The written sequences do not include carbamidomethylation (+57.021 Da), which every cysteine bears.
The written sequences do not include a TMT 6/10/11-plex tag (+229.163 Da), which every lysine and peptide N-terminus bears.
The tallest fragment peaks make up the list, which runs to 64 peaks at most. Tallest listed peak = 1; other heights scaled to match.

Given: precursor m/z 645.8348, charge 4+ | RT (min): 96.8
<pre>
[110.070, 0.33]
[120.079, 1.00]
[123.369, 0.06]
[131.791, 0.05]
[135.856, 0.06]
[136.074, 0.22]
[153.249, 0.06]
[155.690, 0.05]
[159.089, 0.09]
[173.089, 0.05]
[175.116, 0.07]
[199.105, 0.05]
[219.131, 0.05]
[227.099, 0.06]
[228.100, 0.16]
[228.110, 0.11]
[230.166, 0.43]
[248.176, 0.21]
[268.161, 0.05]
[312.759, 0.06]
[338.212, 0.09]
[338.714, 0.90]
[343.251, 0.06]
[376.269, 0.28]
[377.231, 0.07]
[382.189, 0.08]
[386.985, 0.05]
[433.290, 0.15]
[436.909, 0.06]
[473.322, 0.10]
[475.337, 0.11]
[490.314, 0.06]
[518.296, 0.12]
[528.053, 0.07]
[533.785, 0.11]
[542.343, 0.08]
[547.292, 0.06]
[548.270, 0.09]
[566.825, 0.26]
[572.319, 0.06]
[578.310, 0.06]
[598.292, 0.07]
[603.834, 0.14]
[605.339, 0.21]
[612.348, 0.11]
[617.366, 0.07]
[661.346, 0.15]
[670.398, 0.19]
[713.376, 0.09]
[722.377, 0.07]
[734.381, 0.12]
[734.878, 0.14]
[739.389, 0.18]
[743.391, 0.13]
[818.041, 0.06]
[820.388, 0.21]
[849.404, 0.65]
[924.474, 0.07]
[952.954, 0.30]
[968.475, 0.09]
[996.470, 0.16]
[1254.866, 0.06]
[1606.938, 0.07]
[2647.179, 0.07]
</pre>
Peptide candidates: {"FLDEDFVFDIYRDSRGK": "almost certain"}
Formula: C113[13C]8H180N26[15N]2O34 | Calculated monoisotopic mass: 2579.3426 Da | Precursor error: -12.6 ppm | Share of listed intensity explained: 57% | Backbone bonds with an ion: 11 of 16 | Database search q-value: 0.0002 | Taxon: Mus musculus | Residues the ladder does not order: F8-D9, I10-D13, S14-R15
Annotation: 376.269 is y_1, 433.290 is y_2, 338.714 is y_4^2+, 612.348 is y_8^2+, 743.391 is y_10^2+, 377.231 is b_1, 490.314 is b_2, 605.339 is b_3, 734.381 is b_4, 849.404 is b_5, 996.470 is b_6, 952.954 is b_13^2+, 547.292 is y_7-NH3^2+, 603.834 is y_8-NH3^2+, 661.346 is y_9-NH3^2+, 734.878 is y_10-NH3^2+, 968.475 is a_6, 548.270 is DIYR internal, 120.079 is immonium F, 136.074 is immonium Y, 230.166 is whole tag

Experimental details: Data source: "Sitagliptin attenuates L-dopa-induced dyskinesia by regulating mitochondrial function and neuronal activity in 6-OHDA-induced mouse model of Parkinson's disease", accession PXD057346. Taxon: Mus musculus. The sample: run type: fraction series; material: striatum; mixed conditions: vehicle + L-dopa and sitagliptin + L-dopa; fraction: fraction 07. The protease here was trypsin. Fragmentation was carried out by HCD, with Orbitrap Exploris 240 as the instrument.